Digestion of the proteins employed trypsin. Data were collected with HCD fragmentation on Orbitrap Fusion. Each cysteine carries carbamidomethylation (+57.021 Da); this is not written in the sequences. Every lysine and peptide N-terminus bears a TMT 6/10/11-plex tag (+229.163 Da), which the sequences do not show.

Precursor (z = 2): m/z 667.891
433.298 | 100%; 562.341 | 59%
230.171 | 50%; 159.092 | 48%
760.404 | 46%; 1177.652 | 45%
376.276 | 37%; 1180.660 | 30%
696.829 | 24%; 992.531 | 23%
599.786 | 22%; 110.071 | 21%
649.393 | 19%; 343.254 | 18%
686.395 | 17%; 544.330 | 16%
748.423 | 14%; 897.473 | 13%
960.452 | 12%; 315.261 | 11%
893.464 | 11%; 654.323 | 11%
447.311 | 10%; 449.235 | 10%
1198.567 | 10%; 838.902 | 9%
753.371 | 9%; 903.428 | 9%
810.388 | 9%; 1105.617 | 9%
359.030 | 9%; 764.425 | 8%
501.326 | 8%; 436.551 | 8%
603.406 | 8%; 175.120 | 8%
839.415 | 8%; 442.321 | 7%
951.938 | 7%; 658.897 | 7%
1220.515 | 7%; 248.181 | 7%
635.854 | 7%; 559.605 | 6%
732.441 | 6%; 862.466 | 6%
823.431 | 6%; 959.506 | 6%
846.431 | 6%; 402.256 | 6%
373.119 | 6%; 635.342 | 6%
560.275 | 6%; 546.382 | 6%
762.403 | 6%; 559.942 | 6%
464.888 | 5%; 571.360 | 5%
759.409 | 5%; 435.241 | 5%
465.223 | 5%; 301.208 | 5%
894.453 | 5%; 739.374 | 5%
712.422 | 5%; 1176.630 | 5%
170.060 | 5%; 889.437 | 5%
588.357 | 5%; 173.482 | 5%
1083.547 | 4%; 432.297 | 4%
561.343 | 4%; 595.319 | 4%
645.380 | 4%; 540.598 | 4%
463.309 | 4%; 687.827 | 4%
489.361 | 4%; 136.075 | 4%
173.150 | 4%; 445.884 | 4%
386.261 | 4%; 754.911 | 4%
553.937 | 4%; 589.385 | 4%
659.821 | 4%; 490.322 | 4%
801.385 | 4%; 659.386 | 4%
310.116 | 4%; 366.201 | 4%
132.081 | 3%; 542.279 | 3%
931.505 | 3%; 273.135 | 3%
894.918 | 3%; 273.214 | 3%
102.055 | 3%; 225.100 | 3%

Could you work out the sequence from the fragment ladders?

The precursor sits at m/z 667.891 with charge 2+, so the neutral mass is 1333.767 Da.

y-ion series, C-terminus onward, starting at 19.018 (water plus a proton):
y1 376.276: +357.258 = K(+229.16)
y2 489.361: +113.085 = L/I
y3 649.393: +160.032 = C(+57.02)
y4 764.425: +115.032 = D
y5 893.464: +129.039 = E
y6 992.531: +99.067 = V
What is left from the last y ion to MH+: 342.24 = L/I with the terminal +229.16

With a proton (1.007) as the starting point, the b ladder from the N-terminus reads:
b1 343.254: +342.247 = L/I with the terminal +229.16
b2 442.321: +99.067 = V
b3 571.360: +129.039 = E
b4 686.395: +115.035 = D
b5 846.431: +160.036 = C(+57.02)
b6 959.506: +113.075 = L/I
(MH+ - H2O) less the final b ion: 357.26 = K(+229.16)

Matched to IVEDCIK, 1333.768 Da calc. Caveat: nothing in these steps tells L from I.

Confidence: 0.99
Fragment matches:
* 230.171 = whole tag
* 376.276 = y1
* 992.531 = y6
* 649.393 = y3
* 343.254 = b1
* 686.395 = b4
* 315.261 = a1
* 893.464 = y5
* 764.425 = y4
* 442.321 = b2
* 658.897 = prec-H2O++
* 959.506 = b6
* 846.431 = b5
* 571.360 = b3
* 489.361 = y2
* 659.386 = prec-NH3++
* 102.055 = E immonium